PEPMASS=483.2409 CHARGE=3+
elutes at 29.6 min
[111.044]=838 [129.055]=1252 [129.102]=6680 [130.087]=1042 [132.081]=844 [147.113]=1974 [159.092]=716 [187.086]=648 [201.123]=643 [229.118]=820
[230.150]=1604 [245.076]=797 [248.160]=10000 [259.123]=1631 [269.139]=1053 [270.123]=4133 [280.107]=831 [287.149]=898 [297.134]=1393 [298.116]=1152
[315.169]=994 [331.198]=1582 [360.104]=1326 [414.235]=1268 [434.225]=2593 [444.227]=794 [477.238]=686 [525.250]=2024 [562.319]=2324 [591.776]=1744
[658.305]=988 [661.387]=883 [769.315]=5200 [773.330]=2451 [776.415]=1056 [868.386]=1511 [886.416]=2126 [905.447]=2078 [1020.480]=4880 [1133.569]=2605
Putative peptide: QWLDEDVKADTK (confidence 99%)
Modifications: none | Calculated mass: 1446.6991 Da | Precursor error: +1.2 ppm | Cleavages seen: 8 of 11 | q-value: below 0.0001 | Taxon: Sordaria macrospora | Order not fixed by the main ion series: Q1-W2, D4-E5, A9-D10
Assigned peaks: 147.113 -> y1 +K, 248.160 -> y2 +T, 434.225 -> y4 +AD, 562.319 -> y5 +K, 661.387 -> y6 +V, 331.198 -> y6^2, 776.415 -> y7 +D, 1020.480 -> y9 +DE, 1133.569 -> y10 +L, 129.102 -> y1-H2O, 130.087 -> y1-NH3, 230.150 -> y2-H2O, 444.227 -> y8-H2O^2, 297.134 -> b2-H2O, 298.116 -> b2-NH3, 525.250 -> b4-H2O, 769.315 -> b6-H2O, 868.386 -> b7-H2O, 591.776 -> b10-H2O^2, 287.149 -> a2, 477.238 -> prec-H2O^3, 201.123 -> int(LD-CO), 229.118 -> int(LD), 245.076 -> int(DE), 360.104 -> int(DED), 414.235 -> int(DVKA), 159.092 -> imm. W

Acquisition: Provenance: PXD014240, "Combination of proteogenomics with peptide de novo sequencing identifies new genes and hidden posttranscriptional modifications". The origin of the sample is Sordaria macrospora. The sample: strain: R19027 (wild type); genotype: wild type; genome: PRJNA391581; material: mycelium; time: 7 days; medium: BMM liquid medium; method: trypsin digestion, pH 8. The protein sample was treated with trypsin for digestion.